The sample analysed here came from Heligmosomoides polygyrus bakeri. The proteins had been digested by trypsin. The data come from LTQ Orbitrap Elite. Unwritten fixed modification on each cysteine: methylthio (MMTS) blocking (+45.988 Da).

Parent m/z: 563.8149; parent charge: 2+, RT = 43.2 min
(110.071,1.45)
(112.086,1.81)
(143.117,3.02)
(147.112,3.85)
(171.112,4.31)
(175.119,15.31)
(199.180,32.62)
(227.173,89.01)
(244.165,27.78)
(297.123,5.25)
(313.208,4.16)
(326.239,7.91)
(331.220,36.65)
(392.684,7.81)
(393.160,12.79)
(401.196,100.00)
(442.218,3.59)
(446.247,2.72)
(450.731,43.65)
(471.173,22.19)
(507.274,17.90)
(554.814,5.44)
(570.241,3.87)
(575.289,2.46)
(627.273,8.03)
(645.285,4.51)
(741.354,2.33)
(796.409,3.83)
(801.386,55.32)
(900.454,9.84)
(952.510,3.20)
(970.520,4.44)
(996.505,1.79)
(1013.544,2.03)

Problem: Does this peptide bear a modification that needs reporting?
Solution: Nope.

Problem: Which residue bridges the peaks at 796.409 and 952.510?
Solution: The interval measures 156.101 and matches arginine (R), residue mass 156.101.

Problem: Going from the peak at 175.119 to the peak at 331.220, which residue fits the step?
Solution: The step is 156.101; arginine (R) has residue mass 156.101 and matches it.

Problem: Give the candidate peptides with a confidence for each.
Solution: ILVPEEDRR
Certainty: confident, 99%

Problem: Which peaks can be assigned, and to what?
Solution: 112.086 = immonium R-17; 175.119 = y1; 199.180 = a2; 227.173 = b2; 313.208 = y2-18; 331.220 = y2; 392.684 = y6-17^2+; 401.196 = y6^2+; 442.218 = y7-17^2+; 446.247 = y3; 450.731 = y7^2+; 471.173 = internal-PEED; 507.274 = y8^2+; 554.814 = precursor-18^2+; 575.289 = y4; 627.273 = internal-PEEDR; 796.409 = b7; 801.386 = y6; 900.454 = y7; 952.510 = b8; 996.505 = y8-17; 1013.544 = y8

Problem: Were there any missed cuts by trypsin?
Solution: Missed after R8; count 1.

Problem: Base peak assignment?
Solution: The identity of the m/z 401.196 peak is y6^2+: the last 6 residues (PEEDRR), charge 2+.